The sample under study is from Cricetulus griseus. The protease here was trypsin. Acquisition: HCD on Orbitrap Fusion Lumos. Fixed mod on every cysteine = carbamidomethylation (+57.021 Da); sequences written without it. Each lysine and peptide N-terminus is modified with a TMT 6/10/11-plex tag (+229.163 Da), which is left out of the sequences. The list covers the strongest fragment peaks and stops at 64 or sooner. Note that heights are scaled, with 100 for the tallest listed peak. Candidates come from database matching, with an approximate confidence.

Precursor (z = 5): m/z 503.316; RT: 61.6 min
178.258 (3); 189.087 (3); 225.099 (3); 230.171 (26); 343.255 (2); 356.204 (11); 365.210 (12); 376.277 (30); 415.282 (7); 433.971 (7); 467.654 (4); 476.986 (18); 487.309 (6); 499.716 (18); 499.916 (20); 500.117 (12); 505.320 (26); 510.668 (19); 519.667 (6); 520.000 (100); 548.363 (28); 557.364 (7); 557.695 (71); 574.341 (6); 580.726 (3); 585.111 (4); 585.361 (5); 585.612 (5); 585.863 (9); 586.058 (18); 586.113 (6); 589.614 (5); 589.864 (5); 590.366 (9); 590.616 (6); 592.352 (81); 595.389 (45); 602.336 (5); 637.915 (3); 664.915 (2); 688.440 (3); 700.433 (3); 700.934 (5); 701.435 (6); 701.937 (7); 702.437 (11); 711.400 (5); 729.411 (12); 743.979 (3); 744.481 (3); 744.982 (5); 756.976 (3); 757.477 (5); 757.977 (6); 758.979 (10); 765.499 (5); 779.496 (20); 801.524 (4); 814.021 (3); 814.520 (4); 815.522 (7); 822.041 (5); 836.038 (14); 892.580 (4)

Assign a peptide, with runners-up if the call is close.
LKEIKEELLHSEK - almost certain

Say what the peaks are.
376.28 [y1] | 505.32 [y2] | 592.35 [y3] | 729.41 [y4] | 365.21 [y4(2+)] | 343.26 [b1] | 415.28 [b3(2+)] | 433.97 [b5(3+)] | 476.99 [b6(3+)] | 779.50 [b7(2+)] | 520.00 [b7(3+)] | 836.04 [b8(2+)] | 557.70 [b8(3+)] | 892.58 [b9(2+)] | 595.39 [b9(3+)] | 487.31 [y2-H2O] | 574.34 [y3-H2O] | 711.40 [y4-H2O] | 356.20 [y4-H2O(2+)] | 499.72 [prec-H2O(5+)] | 499.92 [prec-NH3(5+)] | 225.10 [int HS] | 230.17 [cleaved tag] | 500.12 [prec-NH3(5+) isotope]

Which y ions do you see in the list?
y1, y2, y3 and y4.